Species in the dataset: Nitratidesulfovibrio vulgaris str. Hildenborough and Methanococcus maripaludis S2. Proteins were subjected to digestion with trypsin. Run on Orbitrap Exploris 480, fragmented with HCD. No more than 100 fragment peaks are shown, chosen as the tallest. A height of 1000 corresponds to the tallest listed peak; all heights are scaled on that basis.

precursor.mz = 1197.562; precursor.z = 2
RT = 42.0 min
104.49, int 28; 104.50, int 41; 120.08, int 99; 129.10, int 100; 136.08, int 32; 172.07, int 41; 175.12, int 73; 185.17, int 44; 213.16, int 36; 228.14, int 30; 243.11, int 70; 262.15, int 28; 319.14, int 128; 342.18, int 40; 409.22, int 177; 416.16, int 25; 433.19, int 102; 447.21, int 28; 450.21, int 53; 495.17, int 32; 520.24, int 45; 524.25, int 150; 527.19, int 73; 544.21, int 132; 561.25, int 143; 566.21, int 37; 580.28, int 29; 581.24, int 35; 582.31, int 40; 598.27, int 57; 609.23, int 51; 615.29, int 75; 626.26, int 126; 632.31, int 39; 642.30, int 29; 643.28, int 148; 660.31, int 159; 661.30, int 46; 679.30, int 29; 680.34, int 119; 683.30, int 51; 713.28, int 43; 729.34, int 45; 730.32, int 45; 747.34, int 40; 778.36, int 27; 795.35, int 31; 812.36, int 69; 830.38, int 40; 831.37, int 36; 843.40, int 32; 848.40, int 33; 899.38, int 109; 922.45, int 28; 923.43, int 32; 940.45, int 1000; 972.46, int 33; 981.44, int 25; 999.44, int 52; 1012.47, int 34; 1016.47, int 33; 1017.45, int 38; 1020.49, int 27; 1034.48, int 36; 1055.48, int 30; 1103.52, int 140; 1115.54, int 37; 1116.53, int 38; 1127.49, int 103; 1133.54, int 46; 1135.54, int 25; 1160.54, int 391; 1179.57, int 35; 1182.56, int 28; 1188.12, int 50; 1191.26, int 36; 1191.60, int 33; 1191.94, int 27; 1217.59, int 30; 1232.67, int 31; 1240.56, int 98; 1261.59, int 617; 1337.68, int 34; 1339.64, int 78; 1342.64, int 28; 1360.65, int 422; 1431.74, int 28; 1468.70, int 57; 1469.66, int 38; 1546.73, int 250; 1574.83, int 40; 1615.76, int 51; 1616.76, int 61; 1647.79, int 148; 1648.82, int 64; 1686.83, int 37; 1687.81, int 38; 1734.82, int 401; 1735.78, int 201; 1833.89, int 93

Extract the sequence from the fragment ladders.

Charge 2+ and m/z 1197.562 put the neutral mass of the precursor at 2393.109 Da.

y series read C-terminus first; origin at water plus a proton (19.018):
y1 175.12: +156.10 = R
y2 262.15: +87.03 = S
y3 409.22: +147.07 = F
y4 524.25: +115.03 = D
y ion 680.34: +156.09 = tentatively R, or G + V, order unknown
y ion 843.40: +163.06 = Y
y ion 940.45: +97.05 = P
y ion 1103.52: +163.07 = Y
y ion 1160.54: +57.02 = G
y ion 1261.59: +101.05 = T
y ion 1360.65: +99.06 = V
y ion 1546.73: +186.08 = W
y ion 1647.79: +101.06 = T
y ion 1734.82: +87.03 = S
y ion 1833.89: +99.07 = V
MH+ - last y ion: 560.23 = a gap, left open

Start at 1.007 (a proton) and follow the b series from the N-terminus:
b2 172.07: +171.06 = tentatively G + N, order unknown
b3 319.14: +147.07 = F
b4 433.19: +114.05 = N
b5 561.25: +128.06 = Q
b6 660.31: +99.06 = V
b7 747.34: +87.03 = S
b8 848.40: +101.06 = T
b9 1034.48: +186.08 = W
b10 1133.54: +99.06 = V

What the steps support is <171.06>FNQVSTWVTGYPY<156.09>DFSR; they leave the rest open.

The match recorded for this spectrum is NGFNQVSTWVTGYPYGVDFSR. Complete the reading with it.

NG weighs 171.064, for the gap of 171.06.
GV weighs 156.090, for the gap of 156.09.
Its calculated mass is 2393.108 Da, and the precursor gives 2393.109.

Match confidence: 0.99
Assigned peaks:
175.12: y1
262.15: y2
409.22: y3
524.25: y4
680.34: y6
843.40: y7
940.45: y8
1103.52: y9
1160.54: y10
1261.59: y11
1360.65: y12
1546.73: y13
1647.79: y14
1734.82: y15
1833.89: y16
172.07: b2
319.14: b3
433.19: b4
561.25: b5
660.31: b6
747.34: b7
848.40: b8
1034.48: b9
1133.54: b10
922.45: y8-18
923.43: y8-17
1342.64: y12-18
972.46: y17-18^2
416.16: b4-17
544.21: b5-17
642.30: b6-18
643.28: b6-17
729.34: b7-18
730.32: b7-17
830.38: b8-18
831.37: b8-17
1016.47: b9-18
1017.45: b9-17
1115.54: b10-18
1116.53: b10-17
228.14: int. QV
243.11: int. NQ
342.18: int. NQV
120.08: immonium F
136.08: immonium Y